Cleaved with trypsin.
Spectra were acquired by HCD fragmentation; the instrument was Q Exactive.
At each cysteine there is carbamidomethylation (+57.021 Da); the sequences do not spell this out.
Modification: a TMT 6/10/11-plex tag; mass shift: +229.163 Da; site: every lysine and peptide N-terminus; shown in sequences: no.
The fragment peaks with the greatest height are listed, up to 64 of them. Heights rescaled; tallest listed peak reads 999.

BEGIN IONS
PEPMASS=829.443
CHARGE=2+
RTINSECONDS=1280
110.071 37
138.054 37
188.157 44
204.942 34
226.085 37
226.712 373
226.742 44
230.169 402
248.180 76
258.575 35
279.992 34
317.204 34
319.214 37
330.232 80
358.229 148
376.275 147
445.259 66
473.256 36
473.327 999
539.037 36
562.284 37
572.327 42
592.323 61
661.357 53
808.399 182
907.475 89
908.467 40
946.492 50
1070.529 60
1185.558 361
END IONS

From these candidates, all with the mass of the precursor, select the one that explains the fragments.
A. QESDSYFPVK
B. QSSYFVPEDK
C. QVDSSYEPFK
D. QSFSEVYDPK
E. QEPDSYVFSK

D

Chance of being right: 99%
Annotation: 230.169 tag ion, 330.232 a1, 358.229 b1, 376.275 y1, 445.259 b2, 473.327 y2, 592.323 b3, 661.357 b4-H2O, 808.399 b5, 907.475 b6, 908.467 b6 isotope, 1070.529 b7, 1185.558 b8